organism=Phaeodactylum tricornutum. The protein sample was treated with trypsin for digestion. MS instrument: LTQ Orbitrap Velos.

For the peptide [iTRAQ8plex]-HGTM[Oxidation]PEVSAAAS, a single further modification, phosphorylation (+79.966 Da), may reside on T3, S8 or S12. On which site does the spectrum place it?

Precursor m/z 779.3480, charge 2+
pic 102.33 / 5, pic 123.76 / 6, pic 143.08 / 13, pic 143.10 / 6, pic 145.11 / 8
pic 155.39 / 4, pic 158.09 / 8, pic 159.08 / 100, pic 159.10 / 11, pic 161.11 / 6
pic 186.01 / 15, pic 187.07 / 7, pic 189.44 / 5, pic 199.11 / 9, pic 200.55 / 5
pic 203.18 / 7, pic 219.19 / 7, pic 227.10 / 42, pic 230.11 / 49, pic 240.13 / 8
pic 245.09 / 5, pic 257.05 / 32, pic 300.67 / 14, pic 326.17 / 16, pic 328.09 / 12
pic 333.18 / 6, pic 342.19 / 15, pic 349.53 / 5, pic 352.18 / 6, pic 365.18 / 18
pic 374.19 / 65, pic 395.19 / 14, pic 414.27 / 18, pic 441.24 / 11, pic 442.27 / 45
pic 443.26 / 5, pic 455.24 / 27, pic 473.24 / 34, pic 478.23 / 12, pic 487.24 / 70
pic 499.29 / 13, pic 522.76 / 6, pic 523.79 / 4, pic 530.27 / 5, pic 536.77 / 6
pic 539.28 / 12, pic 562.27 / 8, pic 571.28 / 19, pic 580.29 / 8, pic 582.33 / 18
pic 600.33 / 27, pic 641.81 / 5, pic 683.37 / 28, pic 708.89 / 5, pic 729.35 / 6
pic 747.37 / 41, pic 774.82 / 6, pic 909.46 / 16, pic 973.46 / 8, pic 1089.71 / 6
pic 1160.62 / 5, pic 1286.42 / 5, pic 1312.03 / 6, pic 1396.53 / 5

A modification at S12 accounts for y1 at 186.01, y2 at 257.05 and y3 at 328.09, whereas one at S8 does not. The signal assigned to y2 at 257.05, b6²⁺ at 487.24 and b4 at 747.37 is compatible with S12 and not with T3. The position is S12, as in [iTRAQ8plex]-HGTM[Oxidation]PEVSAAAS[Phospho].

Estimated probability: 98%
Fragment annotation: {"143.08": "int(AA)", "159.08": "y2-H3PO4", "186.01": "y1", "199.11": "int(PE-CO)", "227.10": "int(PE)", "230.11": "y3-H3PO4", "245.09": "int(M[Oxidation]P)", "257.05": "y2", "326.17": "int(PEV)", "328.09": "y3", "414.27": "a1", "442.27": "b1", "478.23": "b6-H2O²⁺", "487.24": "b6²⁺", "499.29": "b2", "536.77": "b7²⁺", "571.28": "b8-H2O²⁺", "580.29": "b8²⁺", "582.33": "b3-H2O", "600.33": "b3", "683.37": "b4-CH4SO", "729.35": "b4-H2O", "747.37": "b4", "909.46": "b6-CH4SO", "973.46": "b6"}